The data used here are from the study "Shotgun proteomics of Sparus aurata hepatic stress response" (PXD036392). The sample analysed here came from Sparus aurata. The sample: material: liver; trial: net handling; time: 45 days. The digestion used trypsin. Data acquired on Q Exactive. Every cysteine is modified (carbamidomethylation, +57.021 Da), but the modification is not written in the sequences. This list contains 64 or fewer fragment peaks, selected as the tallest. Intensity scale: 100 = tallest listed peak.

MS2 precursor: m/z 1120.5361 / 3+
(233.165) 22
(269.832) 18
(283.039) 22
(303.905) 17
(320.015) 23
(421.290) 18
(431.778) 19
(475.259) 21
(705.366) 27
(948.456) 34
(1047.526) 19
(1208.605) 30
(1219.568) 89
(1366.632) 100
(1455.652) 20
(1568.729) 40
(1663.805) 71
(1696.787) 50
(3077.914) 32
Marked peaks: y_12 1366.632; y_11 1219.568; y_15 1663.805; b_16 1696.787; b_15 1568.729; y_8 948.456; y_6 705.366; b_14 1455.652; y_9 1047.526
Best candidate: LMCGGGVAADRGYFIQPTVFGDVQDNMTIAR (probable)
Mods: only the fixed ones; Formula: C145H227N41O45S3; Precursor mass error: -1.0 ppm; Intensity explained: 67%; Backbone bonds with an ion: 8 of 30; Measured neutral mass: 3358.586 Da